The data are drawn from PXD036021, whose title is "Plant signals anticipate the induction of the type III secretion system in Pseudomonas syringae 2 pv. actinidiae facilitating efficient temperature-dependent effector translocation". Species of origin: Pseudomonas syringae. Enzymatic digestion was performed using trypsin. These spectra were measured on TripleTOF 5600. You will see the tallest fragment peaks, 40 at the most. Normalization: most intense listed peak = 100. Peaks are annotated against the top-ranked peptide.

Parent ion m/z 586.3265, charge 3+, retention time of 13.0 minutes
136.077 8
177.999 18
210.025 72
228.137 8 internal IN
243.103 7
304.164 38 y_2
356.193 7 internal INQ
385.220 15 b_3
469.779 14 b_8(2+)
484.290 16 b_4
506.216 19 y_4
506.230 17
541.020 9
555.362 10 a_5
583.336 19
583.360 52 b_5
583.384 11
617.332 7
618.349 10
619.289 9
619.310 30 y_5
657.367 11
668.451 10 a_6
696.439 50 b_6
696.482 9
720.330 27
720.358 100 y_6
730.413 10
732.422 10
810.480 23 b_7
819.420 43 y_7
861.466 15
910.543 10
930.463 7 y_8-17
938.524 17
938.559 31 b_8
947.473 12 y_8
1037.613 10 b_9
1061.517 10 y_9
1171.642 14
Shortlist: {"RLDVVINQVTISDER": "firm"}
Modified residues: none
Elemental formula: C74H129N23O26
Monoisotopic mass: 1755.9479 Da
Matched intensity: 62%
Bonds covered: 10 of 14
Neutral mass: 1755.958 Da
Residues whose order the peaks leave open: R1-D3, S12-D13, E14-R15